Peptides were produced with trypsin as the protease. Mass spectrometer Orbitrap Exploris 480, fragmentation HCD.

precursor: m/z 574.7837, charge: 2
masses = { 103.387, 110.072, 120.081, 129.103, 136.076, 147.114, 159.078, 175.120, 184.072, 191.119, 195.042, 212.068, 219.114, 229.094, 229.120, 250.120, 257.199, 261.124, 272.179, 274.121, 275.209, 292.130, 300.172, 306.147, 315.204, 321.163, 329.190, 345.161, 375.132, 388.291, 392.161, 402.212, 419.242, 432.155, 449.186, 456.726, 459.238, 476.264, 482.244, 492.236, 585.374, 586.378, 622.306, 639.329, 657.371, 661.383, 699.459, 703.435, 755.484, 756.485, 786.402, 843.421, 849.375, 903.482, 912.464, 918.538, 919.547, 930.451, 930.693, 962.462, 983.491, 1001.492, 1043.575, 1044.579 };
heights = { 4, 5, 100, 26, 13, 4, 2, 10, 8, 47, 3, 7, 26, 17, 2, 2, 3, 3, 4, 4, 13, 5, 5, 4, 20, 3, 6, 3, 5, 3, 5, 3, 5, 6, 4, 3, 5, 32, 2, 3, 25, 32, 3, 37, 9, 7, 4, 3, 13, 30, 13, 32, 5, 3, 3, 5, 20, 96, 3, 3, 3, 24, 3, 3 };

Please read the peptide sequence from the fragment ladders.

The precursor, m/z 574.7837 with charge state 2+, has neutral mass 1147.553 Da.

y ions, from the C-terminus, starting at water plus a proton (19.018):
y1 175.120: +156.102 = R
y3 419.242: +244.122 = a gap (could be F + P, or L/I + M, in either order)
y4 476.264: +57.022 = G
y5 639.329: +163.065 = Y
y6 786.402: +147.073 = F
y7 843.421: +57.019 = G
y8 930.451: +87.030 = S
y9 1001.492: +71.041 = A
Subtracting the last y ion from MH+: 147.07 = F

b ions in order from the N-terminus, measured from a proton (1.007):
b2 219.114: +218.107 = a gap (could be A + F, in either order)
b3 306.147: +87.033 = S

Combined: FASGFYG[244.122 Da]R. These steps give only the mass of each gap.

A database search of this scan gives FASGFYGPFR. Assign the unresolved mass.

244.122 Da is PF, whose residues add up to 244.121.
Calculated mass 1147.545 Da; observed 1147.553 Da.

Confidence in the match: 0.99
Fragment assignments:
* 175.120 = y1 +R
* 419.242 = y3 +PF
* 476.264 = y4 +G
* 639.329 = y5 +Y
* 786.402 = y6 +F
* 843.421 = y7 +G
* 930.451 = y8 +S
* 1001.492 = y9 +A
* 219.114 = b2 +FA
* 306.147 = b3 +S
* 402.212 = y3-NH3
* 459.238 = y4-NH3
* 622.306 = y5-NH3
* 456.726 = y8-H2O(2+)
* 345.161 = b4-H2O
* 191.119 = a2
* 159.078 = internal-AS
* 274.121 = internal-SGF-H2O
* 292.130 = internal-SGF
* 120.081 = immonium F
* 136.076 = immonium Y